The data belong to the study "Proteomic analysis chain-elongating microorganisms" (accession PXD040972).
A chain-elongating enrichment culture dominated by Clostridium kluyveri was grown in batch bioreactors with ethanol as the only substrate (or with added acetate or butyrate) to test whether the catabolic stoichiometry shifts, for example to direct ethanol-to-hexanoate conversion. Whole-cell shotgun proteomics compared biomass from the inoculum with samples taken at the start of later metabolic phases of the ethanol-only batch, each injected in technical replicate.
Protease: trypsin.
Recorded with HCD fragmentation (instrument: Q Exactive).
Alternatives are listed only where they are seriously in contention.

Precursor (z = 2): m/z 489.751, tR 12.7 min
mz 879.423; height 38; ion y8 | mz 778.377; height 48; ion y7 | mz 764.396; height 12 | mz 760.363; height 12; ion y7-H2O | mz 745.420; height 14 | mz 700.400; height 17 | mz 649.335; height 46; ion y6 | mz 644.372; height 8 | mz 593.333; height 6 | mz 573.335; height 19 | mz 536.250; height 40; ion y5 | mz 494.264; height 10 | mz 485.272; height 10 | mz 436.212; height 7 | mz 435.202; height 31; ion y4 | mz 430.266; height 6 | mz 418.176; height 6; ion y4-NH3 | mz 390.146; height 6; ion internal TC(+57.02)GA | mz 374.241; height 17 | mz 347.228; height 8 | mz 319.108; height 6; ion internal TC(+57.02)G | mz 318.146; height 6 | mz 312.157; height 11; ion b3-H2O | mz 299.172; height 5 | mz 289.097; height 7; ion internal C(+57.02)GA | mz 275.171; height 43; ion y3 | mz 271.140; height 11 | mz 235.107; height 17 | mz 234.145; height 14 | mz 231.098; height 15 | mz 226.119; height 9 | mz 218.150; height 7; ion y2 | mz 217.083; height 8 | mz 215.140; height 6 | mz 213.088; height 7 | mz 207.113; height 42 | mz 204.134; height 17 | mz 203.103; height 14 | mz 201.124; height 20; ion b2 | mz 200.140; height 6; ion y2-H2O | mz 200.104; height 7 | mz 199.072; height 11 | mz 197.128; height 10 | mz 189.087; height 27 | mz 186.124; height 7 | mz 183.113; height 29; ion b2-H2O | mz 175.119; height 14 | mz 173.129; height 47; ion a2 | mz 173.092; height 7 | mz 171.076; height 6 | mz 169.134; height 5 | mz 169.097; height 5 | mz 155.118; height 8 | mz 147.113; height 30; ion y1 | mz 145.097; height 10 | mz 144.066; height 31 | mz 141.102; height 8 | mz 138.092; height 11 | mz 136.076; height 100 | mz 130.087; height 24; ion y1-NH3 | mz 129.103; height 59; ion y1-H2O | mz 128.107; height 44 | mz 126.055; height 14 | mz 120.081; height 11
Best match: VTELTC(+57.02)GAK
Match confidence: firm, 99%
Modified residues: carbamidomethylation on C6
Molecular formula: C40H71N11O15S
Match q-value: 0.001
Precursor neutral mass: 977.487 Da
Residues the ladder does not order: none